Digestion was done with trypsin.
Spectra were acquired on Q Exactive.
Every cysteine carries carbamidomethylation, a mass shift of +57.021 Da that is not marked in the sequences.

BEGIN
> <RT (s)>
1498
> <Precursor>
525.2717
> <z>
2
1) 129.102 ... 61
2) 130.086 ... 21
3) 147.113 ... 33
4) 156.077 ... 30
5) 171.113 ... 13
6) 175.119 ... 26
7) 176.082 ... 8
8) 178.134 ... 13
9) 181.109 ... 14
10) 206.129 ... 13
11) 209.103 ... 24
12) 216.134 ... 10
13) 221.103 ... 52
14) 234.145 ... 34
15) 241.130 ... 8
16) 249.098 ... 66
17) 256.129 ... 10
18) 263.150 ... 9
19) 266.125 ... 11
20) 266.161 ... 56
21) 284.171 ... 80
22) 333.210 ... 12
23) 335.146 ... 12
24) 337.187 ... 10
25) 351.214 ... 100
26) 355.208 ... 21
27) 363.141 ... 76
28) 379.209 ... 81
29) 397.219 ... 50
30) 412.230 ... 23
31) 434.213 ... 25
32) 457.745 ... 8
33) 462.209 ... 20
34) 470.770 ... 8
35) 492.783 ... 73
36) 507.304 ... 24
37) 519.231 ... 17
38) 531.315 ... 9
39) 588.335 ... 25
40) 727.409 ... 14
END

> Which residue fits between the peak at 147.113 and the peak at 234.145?
The residue matching the gap of 87.032 is serine (S), residue mass 87.032.

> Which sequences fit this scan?
(pyro)-QHNVGPTVSK (99%)

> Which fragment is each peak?
129.102 y1-H2O, 130.086 y1-NH3, 147.113 y1, 216.134 y2-H2O, 221.103 a2, 234.145 y2, 249.098 b2, 256.129 int. GPT, 266.161 y5^2, 333.210 y3, 335.146 a3, 363.141 b3, 434.213 a4, 462.209 b4, 519.231 b5, 531.315 y5, 588.335 y6